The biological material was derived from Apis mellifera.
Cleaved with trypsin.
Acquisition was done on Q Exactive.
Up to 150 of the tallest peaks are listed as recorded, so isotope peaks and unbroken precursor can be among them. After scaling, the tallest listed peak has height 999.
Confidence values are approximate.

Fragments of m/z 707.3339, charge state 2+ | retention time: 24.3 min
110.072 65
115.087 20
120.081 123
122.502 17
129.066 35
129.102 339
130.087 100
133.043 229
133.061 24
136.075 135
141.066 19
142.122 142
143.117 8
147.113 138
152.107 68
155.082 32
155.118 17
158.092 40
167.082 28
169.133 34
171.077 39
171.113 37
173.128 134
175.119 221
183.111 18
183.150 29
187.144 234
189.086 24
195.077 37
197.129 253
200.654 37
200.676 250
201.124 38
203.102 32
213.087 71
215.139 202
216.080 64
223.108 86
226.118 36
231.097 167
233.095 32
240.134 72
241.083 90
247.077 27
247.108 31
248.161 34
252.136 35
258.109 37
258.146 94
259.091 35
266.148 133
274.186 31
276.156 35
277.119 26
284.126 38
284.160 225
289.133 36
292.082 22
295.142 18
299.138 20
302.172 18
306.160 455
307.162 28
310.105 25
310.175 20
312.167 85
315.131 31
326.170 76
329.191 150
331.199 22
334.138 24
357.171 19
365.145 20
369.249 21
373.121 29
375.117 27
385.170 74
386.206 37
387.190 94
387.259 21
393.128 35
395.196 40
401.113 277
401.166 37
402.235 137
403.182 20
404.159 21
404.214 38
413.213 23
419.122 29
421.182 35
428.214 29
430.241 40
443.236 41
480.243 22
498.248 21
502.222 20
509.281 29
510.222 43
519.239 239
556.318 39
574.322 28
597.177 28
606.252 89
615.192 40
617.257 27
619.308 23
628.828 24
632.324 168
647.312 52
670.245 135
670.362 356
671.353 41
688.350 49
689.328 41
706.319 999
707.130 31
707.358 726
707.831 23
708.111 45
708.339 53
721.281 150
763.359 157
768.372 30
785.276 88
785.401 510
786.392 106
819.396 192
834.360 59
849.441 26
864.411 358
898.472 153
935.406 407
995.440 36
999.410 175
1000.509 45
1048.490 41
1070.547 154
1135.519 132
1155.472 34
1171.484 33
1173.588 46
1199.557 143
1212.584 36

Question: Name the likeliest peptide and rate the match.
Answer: LTSITLDC[Carbamidomethyl]DM[Oxidation]TK (99%)

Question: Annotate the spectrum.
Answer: 935.406 = y8-CH4SO, 129.102 = y1-H2O, 197.129 = b2-H2O, 187.144 = a2, 133.043 = imm(C(cam)), 284.160 = b3-H2O, 215.139 = b2, 999.410 = y8, 721.281 = y6-CH4SO, 147.113 = y1, 130.087 = y1-NH3, 606.252 = y5-CH4SO, 785.276 = y6, 834.360 = y7-CH4SO, 510.222 = y4, 1048.490 = y9-CH4SO, 395.196 = y3, 248.161 = y2, 331.199 = y3-CH4SO, 302.172 = b3

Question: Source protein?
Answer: NPC intracellular cholesterol transporter 2 homolog a (551922, A0A7M7TFS9), residues 34 to 45.

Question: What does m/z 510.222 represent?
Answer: That's y4 at m/z 510.222, in other words the last 4 residues (DMTK), charge 1+.